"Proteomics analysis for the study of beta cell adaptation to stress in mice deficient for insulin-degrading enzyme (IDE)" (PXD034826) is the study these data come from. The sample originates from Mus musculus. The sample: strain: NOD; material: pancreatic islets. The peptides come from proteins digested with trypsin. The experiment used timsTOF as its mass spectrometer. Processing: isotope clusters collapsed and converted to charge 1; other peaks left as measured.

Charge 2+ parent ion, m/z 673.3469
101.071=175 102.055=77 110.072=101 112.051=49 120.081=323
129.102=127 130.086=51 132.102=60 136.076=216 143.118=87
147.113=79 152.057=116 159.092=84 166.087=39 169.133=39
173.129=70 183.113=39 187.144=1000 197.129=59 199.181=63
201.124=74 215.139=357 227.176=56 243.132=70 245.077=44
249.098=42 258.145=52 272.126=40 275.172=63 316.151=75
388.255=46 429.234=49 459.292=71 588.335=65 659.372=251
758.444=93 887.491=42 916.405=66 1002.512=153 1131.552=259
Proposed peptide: TLEDEVAEALQK (99%)
Modified residues: none | Formula: C57H96N14O23 | Calculated monoisotopic mass: 1344.6773 Da | Share of listed intensity explained: 66% | Bond coverage: 10 of 11 | Protein: Secretogranin-3 (Scg3, P47867) | Location: 191-202 | Observed mass: 1344.679 Da | Termini: one end was not made by the enzyme
Peak labels: 187.144 a2, 215.139 b2, 1131.552 y10, 659.372 y6, 101.071 imm Q, 1002.512 y9, 129.102 y1-H2O, 758.444 y7, 147.113 y1, 102.055 imm E, 459.292 y4, 243.132 int(LE), 588.335 y5, 275.172 y2, 197.129 b2-H2O, 258.145 y2-NH3, 130.086 y1-NH3, 388.255 y3, 245.077 int(ED), 887.491 y8, 272.126 int(AEA)